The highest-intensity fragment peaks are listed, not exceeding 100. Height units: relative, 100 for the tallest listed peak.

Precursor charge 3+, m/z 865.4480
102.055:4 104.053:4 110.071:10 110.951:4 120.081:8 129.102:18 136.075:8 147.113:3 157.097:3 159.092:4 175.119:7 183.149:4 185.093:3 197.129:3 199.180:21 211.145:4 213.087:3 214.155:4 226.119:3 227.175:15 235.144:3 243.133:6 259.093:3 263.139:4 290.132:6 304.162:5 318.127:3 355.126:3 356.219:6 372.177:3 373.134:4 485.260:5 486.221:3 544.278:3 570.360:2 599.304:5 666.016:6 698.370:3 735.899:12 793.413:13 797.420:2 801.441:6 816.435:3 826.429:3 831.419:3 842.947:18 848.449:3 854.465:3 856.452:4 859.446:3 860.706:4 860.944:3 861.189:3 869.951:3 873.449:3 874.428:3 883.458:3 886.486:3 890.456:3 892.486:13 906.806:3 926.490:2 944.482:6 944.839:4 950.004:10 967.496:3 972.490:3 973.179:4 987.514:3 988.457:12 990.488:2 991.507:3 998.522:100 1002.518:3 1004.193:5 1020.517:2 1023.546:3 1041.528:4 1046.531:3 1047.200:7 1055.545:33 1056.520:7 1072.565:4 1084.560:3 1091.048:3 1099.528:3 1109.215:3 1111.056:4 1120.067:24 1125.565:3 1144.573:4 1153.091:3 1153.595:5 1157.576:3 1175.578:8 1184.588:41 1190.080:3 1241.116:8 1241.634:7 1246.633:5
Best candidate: ILEENPDVVDEEELRSLLQPTR [high, 99%]
Modifications: none
Formula: C111H184N30O41
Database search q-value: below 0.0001
Order not fixed by the main ion series: E11-T21
Peak assignments: 998.522 (y17^2) | 1184.588 (y20^2) | 1055.545 (y18^2) | 1120.067 (y19^2) | 199.180 (a2) | 842.947 (y14^2) | 227.175 (b2) | 892.486 (y15^2) | 793.413 (y13^2) | 735.899 (y12^2) | 950.004 (y16^2) | 1241.116 (y21^2) | 1175.578 (y20-18^2) | 175.119 (y1) | 356.219 (b3) | 243.133 (internal LE) | 599.304 (b5) | 485.260 (b4) | 1111.056 (y19-18^2) | 373.134 (internal EEN) | 102.055 (imm. E) | 355.126 (internal EEN-18) | 259.093 (internal EE) | 372.177 (internal LEE) | 486.221 (internal LEEN) | 185.093 (internal PD-28) | 1046.531 (y18-18^2) | 226.119 (internal QP) | 991.507 (b9-18) | 213.087 (internal PD) | 859.446 (precursor-18^3)

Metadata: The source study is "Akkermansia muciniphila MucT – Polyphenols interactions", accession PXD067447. The sample was taken from Akkermansia muciniphila ATCC BAA-835. Sample conditions: strain: MucT (ATCC BAA-835); material: cells; medium: basal medium; treatment: vehicle control; time: 21 h. Proteins were subjected to digestion with trypsin. Spectra were acquired by HCD fragmentation; the instrument was Orbitrap Exploris 480.